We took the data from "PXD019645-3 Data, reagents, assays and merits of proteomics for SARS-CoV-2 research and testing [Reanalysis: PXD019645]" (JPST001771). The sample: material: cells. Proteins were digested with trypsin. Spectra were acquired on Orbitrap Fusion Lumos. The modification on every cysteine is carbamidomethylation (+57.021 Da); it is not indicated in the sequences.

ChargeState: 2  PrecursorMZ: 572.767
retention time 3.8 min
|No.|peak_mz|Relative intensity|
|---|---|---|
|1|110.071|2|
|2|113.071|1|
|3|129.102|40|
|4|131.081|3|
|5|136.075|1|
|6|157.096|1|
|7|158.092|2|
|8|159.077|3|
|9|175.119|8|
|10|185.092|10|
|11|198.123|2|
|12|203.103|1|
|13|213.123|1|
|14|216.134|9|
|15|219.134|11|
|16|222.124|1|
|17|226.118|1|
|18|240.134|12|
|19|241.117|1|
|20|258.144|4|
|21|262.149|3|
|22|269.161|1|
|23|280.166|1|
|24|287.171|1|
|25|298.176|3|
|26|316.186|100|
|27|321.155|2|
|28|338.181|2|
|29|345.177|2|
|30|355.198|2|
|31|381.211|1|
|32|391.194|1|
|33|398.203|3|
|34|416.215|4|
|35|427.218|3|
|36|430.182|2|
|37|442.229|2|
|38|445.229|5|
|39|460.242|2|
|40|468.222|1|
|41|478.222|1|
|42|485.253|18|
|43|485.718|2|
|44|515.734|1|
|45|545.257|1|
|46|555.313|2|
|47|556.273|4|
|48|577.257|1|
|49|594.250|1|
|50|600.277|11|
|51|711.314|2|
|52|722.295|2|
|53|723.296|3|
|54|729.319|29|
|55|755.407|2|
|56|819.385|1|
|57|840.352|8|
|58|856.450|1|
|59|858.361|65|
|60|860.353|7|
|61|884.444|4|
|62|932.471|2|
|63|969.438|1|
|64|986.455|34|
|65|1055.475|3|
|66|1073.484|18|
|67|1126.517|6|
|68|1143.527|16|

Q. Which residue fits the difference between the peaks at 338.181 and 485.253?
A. Gap of 147.072 observed, consistent with residue mass 147.068 for phenylalanine (F).

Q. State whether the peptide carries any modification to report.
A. No.

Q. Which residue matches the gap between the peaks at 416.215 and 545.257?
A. The distance between the peaks is 129.042, which fits the residue mass of glutamate (E), 129.043.

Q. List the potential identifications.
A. {"ASKEEDFYR": "confident, 99%"}

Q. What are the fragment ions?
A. 858.36 y6 | 986.46 y7 | 729.32 y5 | 1073.48 y8 | 485.25 y3 | 240.13 KE-18 internal | 600.28 y4 | 216.13 SK internal | 840.35 y6-18 | 175.12 y1 | 416.22 b4 | 258.14 KE internal | 159.08 b2 | 131.08 a2 | 398.20 b4-18 | 1055.48 y8-18 | 338.18 y2 | 321.16 y2-17 | 198.12 SK-18 internal | 711.31 y5-18 | 345.18 SKE internal | 158.09 y1-17 | 287.17 b3 | 136.08 Y immonium | 969.44 y7-17 | 269.16 b3-18 | 545.26 b5 | 468.22 y3-17